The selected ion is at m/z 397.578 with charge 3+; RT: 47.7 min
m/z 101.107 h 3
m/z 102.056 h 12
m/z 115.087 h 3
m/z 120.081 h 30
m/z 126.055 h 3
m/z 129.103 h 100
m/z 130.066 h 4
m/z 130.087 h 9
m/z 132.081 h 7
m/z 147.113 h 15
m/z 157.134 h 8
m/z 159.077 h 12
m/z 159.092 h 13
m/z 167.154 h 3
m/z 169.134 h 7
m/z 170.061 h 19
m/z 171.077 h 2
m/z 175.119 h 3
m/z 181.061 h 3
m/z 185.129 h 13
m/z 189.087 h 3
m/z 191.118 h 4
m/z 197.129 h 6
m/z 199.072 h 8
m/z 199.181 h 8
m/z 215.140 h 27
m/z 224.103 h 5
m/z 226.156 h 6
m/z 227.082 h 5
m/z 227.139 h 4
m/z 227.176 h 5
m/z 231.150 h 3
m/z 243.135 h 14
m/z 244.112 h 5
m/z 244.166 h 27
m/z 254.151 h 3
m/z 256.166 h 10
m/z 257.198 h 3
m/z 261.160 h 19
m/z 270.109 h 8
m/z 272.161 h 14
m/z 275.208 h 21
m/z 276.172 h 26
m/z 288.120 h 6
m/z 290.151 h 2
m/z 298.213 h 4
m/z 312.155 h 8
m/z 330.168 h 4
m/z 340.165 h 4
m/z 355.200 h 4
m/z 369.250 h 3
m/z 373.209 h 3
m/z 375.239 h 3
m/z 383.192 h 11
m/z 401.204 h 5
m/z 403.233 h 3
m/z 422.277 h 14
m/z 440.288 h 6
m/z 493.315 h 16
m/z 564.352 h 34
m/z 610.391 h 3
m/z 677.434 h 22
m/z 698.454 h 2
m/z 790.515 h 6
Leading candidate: LESALLAAFKK, probability 0.99
Formula: C56H95N13O15
Cleavages seen: 9 of 10
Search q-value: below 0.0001
Source protein: V-type proton ATPase subunit E (HMPREF9195_00221, A0AA87NSX1)
Residues whose order the peaks leave open: L1-E2
Fragment assignments: 129.103 -> y1-18 | 564.352 -> y5 | 120.081 -> immonium F | 215.140 -> a2 | 677.434 -> y6 | 275.208 -> y2 | 493.315 -> y4 | 147.113 -> y1 | 422.277 -> y3 | 272.161 -> int(SAL) | 243.135 -> b2 | 102.056 -> immonium E | 383.192 -> b4-18 | 256.166 -> int(LAA) | 130.087 -> y1-17 | 312.155 -> b3-18 | 270.109 -> int(ESA-18) | 790.515 -> y7 | 288.120 -> int(ESA) | 401.204 -> b4 | 298.213 -> int(ALL) | 330.168 -> b3 | 369.250 -> int(ALLA) | 257.198 -> y2-18 | 373.209 -> a4 | 254.151 -> int(SAL-18) | 403.233 -> int(LAAF) | 101.107 -> immonium K | 290.151 -> int(AAF)

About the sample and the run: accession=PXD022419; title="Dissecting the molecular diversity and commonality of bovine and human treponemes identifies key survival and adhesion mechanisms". Recorded for this sample: material: cell pellet. Proteins were subjected to digestion with trypsin. The spectra were recorded on Q Exactive.